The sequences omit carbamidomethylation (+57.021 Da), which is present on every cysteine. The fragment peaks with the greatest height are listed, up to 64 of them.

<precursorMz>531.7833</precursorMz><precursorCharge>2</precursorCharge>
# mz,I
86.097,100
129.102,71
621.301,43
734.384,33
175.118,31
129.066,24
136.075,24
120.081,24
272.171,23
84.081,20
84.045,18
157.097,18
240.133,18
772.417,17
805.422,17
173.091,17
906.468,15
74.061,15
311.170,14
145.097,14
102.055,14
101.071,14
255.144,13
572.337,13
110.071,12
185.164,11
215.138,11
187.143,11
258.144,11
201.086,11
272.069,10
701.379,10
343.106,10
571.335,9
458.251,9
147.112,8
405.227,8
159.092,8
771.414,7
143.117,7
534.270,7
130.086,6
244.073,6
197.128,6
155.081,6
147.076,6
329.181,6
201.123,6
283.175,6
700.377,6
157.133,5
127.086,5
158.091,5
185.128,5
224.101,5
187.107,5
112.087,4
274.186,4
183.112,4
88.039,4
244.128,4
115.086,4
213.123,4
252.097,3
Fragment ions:
m/z 86.097: imm L/I
m/z 129.102: a2
m/z 621.301: y5
m/z 734.384: y6
m/z 175.118: y1
m/z 84.045: imm E-H2O
m/z 157.097: b2
m/z 240.133: b3-H2O
m/z 805.422: y7
m/z 173.091: int. TA
m/z 906.468: y8
m/z 74.061: imm T
m/z 311.170: b4-H2O
m/z 145.097: int. TA-CO
m/z 102.055: imm E
m/z 258.144: b3
m/z 405.227: y3
m/z 534.270: y4
m/z 155.081: int. TA-H2O
m/z 329.181: b4
m/z 201.123: int. VT
m/z 157.133: int. AI-CO
m/z 158.091: y1-NH3
m/z 185.128: int. AI
m/z 112.087: imm R-NH3
m/z 274.186: y2
m/z 183.112: int. VT-H2O
Candidates: {"GVTAISEMVR": "very high, 99%"}
Chemical formula: C44H79N13O15S
Mass error: -1.8 ppm
Explained intensity: 58%
Protein match: EF-hand domain-containing protein (PHATRDRAFT_54954, B7G8H4)
Protein positions: 241-250
Observed mass: 1061.552 Da
Likely co-fragmented peptide: ECAELWPR, charge 2, m/z 530.75; its peaks: y2 272.171, y3 458.251, y4 571.335, y5 700.377, y6 771.414

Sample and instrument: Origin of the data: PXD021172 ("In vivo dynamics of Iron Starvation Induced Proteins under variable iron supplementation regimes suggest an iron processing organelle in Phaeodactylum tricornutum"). The origin of the sample is Phaeodactylum tricornutum. The sample: material: cells. Proteolysis: trypsin. The mass spectrometer used for acquisition was Q Exactive Plus.